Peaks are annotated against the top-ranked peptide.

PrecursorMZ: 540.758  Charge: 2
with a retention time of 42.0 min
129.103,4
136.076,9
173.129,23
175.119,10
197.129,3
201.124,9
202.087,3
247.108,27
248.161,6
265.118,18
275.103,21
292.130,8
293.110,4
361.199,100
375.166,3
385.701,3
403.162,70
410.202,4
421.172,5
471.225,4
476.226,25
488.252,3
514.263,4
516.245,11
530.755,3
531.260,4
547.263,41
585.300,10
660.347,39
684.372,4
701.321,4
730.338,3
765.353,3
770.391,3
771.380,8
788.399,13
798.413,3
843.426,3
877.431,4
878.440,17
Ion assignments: 136.076 [imm. Y], 175.119 [y1], 265.118 [a2], 275.103 [b2-H2O], 292.130 [int. YQ], 293.110 [b2], 361.199 [y2], 385.701 [y6-H2O 2+], 403.162 [b3-H2O], 421.172 [b3], 476.226 [y3], 516.245 [b4-H2O], 547.263 [y4], 660.347 [y5], 770.391 [y6-H2O], 771.380 [y6-NH3], 788.399 [y6]
Best candidate: Q(deam)YQLADWR
Match probability: 99%
Theoretical neutral mass: 1079.5036 Da | Share of listed intensity explained: 72% | Bonds covered: 6 of 7 | Neutral mass: 1079.501 Da | Order not shown by the fragments: Q1-Y2

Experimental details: Biological source: Homo sapiens. Peptides were produced with trypsin as the protease. The method of fragmentation was HCD.